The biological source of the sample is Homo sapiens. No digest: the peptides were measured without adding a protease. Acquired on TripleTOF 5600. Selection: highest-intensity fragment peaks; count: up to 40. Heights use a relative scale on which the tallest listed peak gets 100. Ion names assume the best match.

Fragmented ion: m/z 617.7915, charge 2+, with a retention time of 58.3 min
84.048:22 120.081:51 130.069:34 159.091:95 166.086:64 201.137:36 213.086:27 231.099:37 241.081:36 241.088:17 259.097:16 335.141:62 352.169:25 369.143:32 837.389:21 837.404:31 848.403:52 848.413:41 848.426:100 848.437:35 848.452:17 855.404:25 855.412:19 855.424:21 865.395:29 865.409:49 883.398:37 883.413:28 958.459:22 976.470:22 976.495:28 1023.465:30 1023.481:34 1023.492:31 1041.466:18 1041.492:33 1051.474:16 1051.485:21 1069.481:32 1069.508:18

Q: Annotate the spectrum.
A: 166.086 -> y1 +F, 352.169 -> y2 +W, 848.426 -> y6, 976.470 -> y7 +Q, 259.097 -> b2 +EE, 883.413 -> b7, 1069.481 -> b8 +W, 241.081 -> b2-H2O, 369.143 -> b3-H2O, 865.395 -> b7-H2O, 1051.474 -> b8-H2O, 231.099 -> a2, 855.412 -> a7, 1041.492 -> a8, 120.081 -> imm. F, 159.091 -> imm. W

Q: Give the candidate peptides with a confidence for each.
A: EEQPRGWWF
Posterior probability: 99%
Competing matches: none found

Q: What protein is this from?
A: Esterase OVCA2 (OVCA2, Q8WZ82), residues 67 to 75.

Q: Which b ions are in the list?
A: b2, b7 and b8.